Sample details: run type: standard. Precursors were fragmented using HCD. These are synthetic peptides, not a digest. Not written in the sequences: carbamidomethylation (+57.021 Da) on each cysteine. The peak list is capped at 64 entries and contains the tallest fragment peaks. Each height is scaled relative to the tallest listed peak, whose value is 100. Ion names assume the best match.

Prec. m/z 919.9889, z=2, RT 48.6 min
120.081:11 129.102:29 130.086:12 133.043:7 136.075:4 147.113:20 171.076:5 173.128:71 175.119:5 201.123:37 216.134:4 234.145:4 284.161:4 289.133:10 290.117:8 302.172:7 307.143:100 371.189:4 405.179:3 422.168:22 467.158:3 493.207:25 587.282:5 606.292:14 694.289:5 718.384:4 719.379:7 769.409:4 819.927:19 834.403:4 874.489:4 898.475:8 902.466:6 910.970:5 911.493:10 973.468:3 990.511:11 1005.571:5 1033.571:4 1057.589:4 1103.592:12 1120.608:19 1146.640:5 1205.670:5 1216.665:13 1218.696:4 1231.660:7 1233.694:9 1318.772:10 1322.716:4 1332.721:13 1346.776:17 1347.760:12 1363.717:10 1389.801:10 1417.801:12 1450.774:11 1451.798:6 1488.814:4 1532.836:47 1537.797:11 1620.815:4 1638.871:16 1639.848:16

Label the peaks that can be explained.
* 147.113 = y1 +K
* 307.143 = y2 +C
* 422.168 = y3 +D
* 493.207 = y4 +A
* 606.292 = y5 +L
* 719.379 = y6 +I
* 834.403 = y7 +D
* 990.511 = y8 +R
* 1103.592 = y9 +I
* 1216.665 = y10 +L
* 1363.717 = y11 +F
* 1450.774 = y12 +S
* 1537.797 = y13 +S
* 769.409 = y13²⁺
* 1638.871 = y14 +T
* 819.927 = y14²⁺
* 201.123 = b2 +TV
* 302.172 = b3 +T
* 1005.571 = b9
* 1120.608 = b10 +D
* 1233.694 = b11 +I
* 1346.776 = b12 +L
* 1417.801 = b13 +A
* 1532.836 = b14 +D
* 129.102 = y1-H2O
* 130.086 = y1-NH3
* 289.133 = y2-H2O
* 290.117 = y2-NH3
* 973.468 = y8-NH3
* 1620.815 = y14-H2O
* 284.161 = b3-H2O
* 371.189 = b4-H2O
* 718.384 = b7-H2O
* 173.128 = a2
* 1318.772 = a12
* 910.970 = precursor-H2O²⁺
* 120.081 = immonium F
* 133.043 = immonium C(cam)

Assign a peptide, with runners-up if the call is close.
#1 TVTSSFLIRDILADCK [confident, 99%]

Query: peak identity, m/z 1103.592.
m/z 1103.592 represents y9, namely the last 9 residues (IRDILADCK), charge 1+.

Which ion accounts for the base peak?
m/z 307.143 is assigned as y2, that is, the last 2 residues (CK), charge 1+.

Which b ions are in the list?
b2, b3, b9, b10, b11, b12, b13 and b14.